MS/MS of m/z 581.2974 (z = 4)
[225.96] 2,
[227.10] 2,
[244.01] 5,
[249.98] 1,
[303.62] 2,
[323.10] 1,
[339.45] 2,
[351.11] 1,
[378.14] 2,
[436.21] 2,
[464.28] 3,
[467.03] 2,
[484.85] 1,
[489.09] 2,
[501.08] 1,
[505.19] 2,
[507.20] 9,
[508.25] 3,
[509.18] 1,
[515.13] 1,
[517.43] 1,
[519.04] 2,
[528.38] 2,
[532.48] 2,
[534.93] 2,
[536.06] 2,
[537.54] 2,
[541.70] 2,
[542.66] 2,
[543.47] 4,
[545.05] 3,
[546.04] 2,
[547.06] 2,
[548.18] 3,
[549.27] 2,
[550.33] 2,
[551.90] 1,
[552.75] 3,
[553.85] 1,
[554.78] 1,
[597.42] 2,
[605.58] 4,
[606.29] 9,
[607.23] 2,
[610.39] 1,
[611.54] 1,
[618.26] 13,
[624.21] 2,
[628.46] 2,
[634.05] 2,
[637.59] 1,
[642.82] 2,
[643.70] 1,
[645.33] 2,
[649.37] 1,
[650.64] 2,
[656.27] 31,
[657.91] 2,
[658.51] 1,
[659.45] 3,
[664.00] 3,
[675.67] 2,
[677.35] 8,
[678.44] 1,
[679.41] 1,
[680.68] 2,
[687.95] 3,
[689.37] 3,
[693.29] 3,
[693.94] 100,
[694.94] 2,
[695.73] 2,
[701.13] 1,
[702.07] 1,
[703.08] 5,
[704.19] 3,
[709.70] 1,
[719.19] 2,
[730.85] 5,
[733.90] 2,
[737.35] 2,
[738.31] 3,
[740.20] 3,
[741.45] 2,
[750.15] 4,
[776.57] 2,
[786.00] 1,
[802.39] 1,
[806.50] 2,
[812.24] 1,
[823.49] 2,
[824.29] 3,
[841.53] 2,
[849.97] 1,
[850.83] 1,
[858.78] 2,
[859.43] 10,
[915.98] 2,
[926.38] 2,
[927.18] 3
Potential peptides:
1) DQINPEIKRWFAFAVEKC(+57.02)A: 99%
Mods: carbamidomethylation on C18
Molecular formula: C106H160N28O29S
Calculated mass: 2321.1627 Da
Intensity explained: 53%
Bond coverage: 7 of 18
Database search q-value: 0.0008
Source protein: Probable 5-methyltetrahydropteroyltriglutamate--homocysteine methyltransferase (met26, Q9UT19)
Location: 344-362
Species: Schizosaccharomyces pombe
Termini: one end was not made by the enzyme
Order not fixed by the main ion series: D1-Q2, P5-A12, E16-A19
Peak assignments: 244.01 is b(2), 507.20 is y(4), 508.25 is y(4) iso1, 550.33 is b(5)-18, 606.29 is y(5), 607.23 is y(5) iso1, 618.26 is y(15)^3+, 656.27 is y(16)^3+, 677.35 is y(6), 678.44 is y(6) iso1, 693.94 is y(17)^3+, 823.49 is b(13)^2+, 824.29 is y(7), 859.43 is b(14)^2+

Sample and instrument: Source species: Schizosaccharomyces pombe OY26. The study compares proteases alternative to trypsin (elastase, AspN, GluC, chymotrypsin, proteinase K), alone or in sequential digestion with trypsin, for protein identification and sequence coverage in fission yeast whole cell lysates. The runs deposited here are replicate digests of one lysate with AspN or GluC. Experimental condition: strain: oy26; material: whole cell lysate; extract: in-gel digest with AspN. enzyme=Asp-N. Mass spectrometer: LTQ Orbitrap Elite. Fragmentation method: CID. Expect fragment mass errors of up to 0.5 m/z.